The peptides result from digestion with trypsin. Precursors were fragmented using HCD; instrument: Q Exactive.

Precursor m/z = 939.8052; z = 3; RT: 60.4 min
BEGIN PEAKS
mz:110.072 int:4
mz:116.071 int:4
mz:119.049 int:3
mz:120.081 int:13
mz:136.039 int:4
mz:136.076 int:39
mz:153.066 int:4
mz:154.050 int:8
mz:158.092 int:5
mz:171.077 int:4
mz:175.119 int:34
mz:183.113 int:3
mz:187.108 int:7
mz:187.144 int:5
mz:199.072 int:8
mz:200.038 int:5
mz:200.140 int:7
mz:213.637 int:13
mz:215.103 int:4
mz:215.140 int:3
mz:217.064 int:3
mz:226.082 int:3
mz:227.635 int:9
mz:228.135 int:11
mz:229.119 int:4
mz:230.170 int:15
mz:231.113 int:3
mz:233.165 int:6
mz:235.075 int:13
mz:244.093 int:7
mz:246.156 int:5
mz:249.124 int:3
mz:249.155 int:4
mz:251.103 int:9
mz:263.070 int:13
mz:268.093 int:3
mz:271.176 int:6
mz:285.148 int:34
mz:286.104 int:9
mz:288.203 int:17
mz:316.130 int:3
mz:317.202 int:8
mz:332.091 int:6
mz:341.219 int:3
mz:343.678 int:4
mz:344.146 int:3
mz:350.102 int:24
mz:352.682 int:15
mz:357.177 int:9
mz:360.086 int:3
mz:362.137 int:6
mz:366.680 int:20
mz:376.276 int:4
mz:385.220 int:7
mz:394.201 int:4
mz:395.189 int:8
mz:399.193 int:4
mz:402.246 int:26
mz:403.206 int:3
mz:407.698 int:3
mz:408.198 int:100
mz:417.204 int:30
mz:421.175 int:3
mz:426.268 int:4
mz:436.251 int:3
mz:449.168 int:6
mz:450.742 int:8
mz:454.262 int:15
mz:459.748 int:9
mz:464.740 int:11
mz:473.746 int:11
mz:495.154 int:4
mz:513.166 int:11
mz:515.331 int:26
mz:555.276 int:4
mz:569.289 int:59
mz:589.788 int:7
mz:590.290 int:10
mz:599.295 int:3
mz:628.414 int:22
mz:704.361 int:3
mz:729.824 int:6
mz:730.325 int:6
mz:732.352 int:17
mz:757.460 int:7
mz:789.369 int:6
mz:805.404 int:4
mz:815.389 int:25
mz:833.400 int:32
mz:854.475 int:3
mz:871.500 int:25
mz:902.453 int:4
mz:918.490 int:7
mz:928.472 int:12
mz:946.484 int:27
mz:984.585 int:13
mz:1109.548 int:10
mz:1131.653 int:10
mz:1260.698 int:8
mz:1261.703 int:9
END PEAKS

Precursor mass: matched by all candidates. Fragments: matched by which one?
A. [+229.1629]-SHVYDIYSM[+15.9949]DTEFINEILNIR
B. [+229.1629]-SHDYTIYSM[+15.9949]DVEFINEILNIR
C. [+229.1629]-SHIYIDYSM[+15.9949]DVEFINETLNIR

Best fit: B
Matches (b and y ions) = 14 for A, 25 for B and 8 for C.

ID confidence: near certain, 99%
Assigned peaks: {"110.07": "immonium H", "120.08": "immonium F", "136.08": "immonium Y", "158.09": "y1-17", "175.12": "y1", "187.11": "internal-DV-28", "187.14": "internal-TI-28", "200.14": "internal-IN-28", "215.10": "internal-DV", "215.14": "internal-TI", "217.06": "internal-SM[+15.9949]-18", "226.08": "internal-NE-18", "227.64": "b2(2+)", "228.14": "internal-IN", "229.12": "internal-VE", "230.17": "intact tag", "235.08": "internal-SM[+15.9949]", "244.09": "internal-NE", "251.10": "internal-YS", "263.07": "internal-M[+15.9949]D", "271.18": "y2-17", "285.15": "b3(2+)", "288.20": "y2", "317.20": "b1", "332.09": "internal-SM[+15.9949]D-18", "341.22": "internal-ILN", "344.15": "internal-DVE", "350.10": "internal-SM[+15.9949]D", "357.18": "internal-INE", "362.14": "internal-M[+15.9949]DV", "366.68": "b4(2+)", "385.22": "y3-17", "402.25": "y3", "408.20": "b5-18(2+)", "417.20": "b5(2+)", "426.27": "a2", "436.25": "y7(2+)", "449.17": "internal-SM[+15.9949]DV", "454.26": "b2", "464.74": "b6-18(2+)", "473.75": "b6(2+)", "513.17": "internal-YSM[+15.9949]D", "515.33": "y4", "555.28": "b7(2+)", "569.29": "b3", "589.79": "b8-18(2+)", "590.29": "b8-18(2+) 13C", "628.41": "y5", "704.36": "a4", "729.82": "b10(2+)", "730.33": "b10(2+) 13C", "732.35": "b4", "757.46": "y6", "805.40": "a5", "815.39": "b5-18", "833.40": "b5", "854.48": "y7-17", "871.50": "y7", "918.49": "a6", "928.47": "b6-18", "946.48": "b6", "984.59": "y8", "1109.55": "b7", "1131.65": "y9", "1260.70": "y10", "1261.70": "y10 13C"}